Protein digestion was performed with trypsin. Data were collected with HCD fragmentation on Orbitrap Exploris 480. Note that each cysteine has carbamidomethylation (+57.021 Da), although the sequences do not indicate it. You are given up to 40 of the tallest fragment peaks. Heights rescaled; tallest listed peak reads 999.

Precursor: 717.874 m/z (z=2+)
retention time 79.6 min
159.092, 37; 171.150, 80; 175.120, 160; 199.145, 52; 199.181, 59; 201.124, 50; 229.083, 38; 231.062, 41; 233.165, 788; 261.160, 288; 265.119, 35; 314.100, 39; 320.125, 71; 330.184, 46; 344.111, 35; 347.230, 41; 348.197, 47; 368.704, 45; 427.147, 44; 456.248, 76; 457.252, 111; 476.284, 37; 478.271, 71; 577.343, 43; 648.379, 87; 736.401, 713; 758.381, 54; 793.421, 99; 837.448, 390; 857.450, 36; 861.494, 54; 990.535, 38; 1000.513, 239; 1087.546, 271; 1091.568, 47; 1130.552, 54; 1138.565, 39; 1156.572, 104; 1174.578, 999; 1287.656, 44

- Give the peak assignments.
    175.120 y1 +R
  476.284 y4 +STI
  736.401 y6 +PY
  368.704 y6 2+
  837.448 y7 +T
  1000.513 y8 +Y
  1087.546 y9 +S
  1174.578 y10 +S
  1287.656 y11 +L
  261.160 b2 +FL
  348.197 b3 +S
  1156.572 y10-H2O
  330.184 b3-H2O
  233.165 a2
  201.124 int LS
  265.119 int YT

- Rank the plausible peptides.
  1. FLSSYTPYSTIR 0.90

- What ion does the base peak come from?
  The signal at m/z 1174.578 corresponds to y10, namely the last 10 residues (SSYTPYSTIR), charge 1+.

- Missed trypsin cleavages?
  The peptide contains none.

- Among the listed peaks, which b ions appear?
  b2 and b3.